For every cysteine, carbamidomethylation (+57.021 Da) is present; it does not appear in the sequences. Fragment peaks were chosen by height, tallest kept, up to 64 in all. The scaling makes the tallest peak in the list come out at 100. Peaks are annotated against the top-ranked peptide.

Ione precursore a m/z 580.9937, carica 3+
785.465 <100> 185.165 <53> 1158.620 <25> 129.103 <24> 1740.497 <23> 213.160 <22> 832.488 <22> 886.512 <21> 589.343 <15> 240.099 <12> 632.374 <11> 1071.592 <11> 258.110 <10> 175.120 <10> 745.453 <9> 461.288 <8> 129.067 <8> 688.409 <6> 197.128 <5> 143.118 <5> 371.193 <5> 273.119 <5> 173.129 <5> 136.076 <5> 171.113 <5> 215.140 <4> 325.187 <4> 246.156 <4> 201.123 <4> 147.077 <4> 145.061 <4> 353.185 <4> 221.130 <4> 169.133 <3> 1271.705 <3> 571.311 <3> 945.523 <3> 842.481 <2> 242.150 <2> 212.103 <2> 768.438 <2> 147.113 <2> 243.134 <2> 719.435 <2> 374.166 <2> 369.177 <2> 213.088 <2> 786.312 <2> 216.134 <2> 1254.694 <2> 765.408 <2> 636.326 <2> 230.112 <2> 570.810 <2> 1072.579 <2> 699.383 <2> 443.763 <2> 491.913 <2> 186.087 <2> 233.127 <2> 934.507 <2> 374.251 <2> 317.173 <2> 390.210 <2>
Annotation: [(175.12, "y1"), (246.16, "y2"), (374.25, "y3"), (461.29, "y4"), (589.34, "y5"), (688.41, "y6"), (785.47, "y7"), (886.51, "y8"), (443.76, "y8^2"), (1071.59, "y10"), (1158.62, "y11"), (1271.71, "y12"), (213.16, "b2"), (768.44, "y7-NH3"), (570.81, "y11-H2O^2"), (1254.69, "y12-NH3"), (185.17, "a2"), (145.06, "SG internal"), (169.13, "PV-CO internal"), (173.13, "LS-CO internal"), (186.09, "GQ internal"), (197.13, "PV internal"), (201.12, "LS internal"), (212.10, "QT-H2O internal"), (215.14, "LE-CO internal"), (216.13, "SK internal"), (230.11, "QT internal"), (240.10, "EQ-H2O internal"), (242.15, "QL internal"), (243.13, "LE internal"), (258.11, "EQ internal"), (273.12, "SGQ internal"), (325.19, "PVQ internal"), (353.19, "LEQ-H2O internal"), (371.19, "LEQ internal"), (374.17, "SGQT internal")]
Proposed peptides:
- VLEQLSGQTPVQSKAR (prob. 99%)
Chemical formula: C74H129N23O25
Monoisotopic mass: 1739.9530 Da
Share of listed intensity explained: 71%
Backbone bonds with an ion: 12 of 15
Observed mass: 1739.959 Da

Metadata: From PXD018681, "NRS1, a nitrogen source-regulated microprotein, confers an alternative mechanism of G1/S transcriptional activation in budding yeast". Taxonomy: Saccharomyces cerevisiae. The peptides come from proteins digested with trypsin. The mass spectrometer used for acquisition was Q Exactive HF.